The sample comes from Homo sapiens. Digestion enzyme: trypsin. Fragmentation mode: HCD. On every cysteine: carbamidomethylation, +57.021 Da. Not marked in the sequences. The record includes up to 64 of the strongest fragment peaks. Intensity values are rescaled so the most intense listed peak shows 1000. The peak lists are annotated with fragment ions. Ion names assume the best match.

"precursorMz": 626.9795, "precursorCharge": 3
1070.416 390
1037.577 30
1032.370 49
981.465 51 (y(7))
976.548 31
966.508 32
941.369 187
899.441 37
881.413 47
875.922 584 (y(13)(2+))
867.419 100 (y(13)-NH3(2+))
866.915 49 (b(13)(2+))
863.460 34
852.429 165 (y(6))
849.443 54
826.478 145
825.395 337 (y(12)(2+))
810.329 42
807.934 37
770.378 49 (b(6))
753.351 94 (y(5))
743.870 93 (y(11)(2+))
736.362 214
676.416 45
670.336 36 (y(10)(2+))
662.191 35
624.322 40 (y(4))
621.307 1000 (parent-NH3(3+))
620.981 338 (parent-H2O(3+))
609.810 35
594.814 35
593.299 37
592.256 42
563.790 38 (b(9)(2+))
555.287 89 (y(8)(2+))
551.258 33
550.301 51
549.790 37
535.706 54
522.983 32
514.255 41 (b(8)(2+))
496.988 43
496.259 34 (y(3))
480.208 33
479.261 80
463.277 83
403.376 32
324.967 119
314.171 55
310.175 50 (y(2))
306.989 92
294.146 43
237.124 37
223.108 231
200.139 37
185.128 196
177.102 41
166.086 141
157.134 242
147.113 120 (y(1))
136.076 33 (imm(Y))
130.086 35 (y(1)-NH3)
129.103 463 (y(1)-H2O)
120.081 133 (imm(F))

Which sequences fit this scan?
KTYFTEKEVQ(deam)QWYK (highly likely, 90%); KTYFTEKEVQQ(deam)WYK (less likely, 5%)
Another precursor seems to contribute: FIKDCPSGQLDAAGFQK, 3+, precursor 627.98. Ions: y(4) 479.261, y(5) 550.301, y(7) 736.362, y(8) 849.443